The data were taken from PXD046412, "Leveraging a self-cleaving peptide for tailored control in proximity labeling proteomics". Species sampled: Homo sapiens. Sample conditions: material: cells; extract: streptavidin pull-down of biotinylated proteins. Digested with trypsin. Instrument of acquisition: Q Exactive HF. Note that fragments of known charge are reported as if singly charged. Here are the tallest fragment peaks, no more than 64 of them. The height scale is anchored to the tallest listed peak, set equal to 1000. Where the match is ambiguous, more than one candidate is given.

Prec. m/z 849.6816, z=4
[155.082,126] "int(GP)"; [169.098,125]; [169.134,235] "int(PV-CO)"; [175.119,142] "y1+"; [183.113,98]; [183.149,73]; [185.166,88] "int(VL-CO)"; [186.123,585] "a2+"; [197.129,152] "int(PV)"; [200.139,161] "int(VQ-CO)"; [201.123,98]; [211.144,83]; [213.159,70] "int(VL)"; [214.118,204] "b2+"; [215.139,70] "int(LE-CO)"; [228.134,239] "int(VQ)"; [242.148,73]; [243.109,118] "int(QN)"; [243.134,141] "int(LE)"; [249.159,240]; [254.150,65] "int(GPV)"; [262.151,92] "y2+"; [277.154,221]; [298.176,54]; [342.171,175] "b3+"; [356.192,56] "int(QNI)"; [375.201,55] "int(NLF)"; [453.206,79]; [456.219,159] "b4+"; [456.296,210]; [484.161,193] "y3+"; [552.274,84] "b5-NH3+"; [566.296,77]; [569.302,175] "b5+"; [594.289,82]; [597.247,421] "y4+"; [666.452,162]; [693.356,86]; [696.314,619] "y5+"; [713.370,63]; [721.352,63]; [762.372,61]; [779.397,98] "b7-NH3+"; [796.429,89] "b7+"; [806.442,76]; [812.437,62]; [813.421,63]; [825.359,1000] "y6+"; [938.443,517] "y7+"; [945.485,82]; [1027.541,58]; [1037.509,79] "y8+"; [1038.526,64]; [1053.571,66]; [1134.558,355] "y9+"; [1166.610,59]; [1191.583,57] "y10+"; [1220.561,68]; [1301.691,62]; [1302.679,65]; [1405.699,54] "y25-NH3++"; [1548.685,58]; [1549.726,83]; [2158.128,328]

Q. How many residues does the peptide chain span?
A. It contains 30 residues.

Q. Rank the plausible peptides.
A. NVQNINLFVVDEVHLIGGENGPVLEVIC(cys)SR
Probability: 0.90